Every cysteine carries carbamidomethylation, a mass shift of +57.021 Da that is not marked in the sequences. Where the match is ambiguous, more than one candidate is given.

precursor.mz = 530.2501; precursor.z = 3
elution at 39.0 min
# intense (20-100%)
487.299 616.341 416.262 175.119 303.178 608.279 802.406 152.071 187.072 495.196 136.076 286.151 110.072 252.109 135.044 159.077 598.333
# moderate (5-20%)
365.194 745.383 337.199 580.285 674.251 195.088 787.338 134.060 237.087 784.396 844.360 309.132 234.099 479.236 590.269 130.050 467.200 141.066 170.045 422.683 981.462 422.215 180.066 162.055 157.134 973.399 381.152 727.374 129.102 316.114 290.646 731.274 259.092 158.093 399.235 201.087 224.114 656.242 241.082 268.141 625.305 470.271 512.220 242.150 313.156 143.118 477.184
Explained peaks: no assignments
Candidates, best first: not identified
Observed mass: 1587.728 Da

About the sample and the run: The sample under study is from Rattus norvegicus. Conditions of this sample: strain: Wistar; material: cerebrospinal fluid extracellular vesicles; extract: size-exclusion EV isolation, RIPA lysis, tryptic digest. Proteins were proteolysed with trypsin. Instrument for these spectra: Q Exactive HF-X.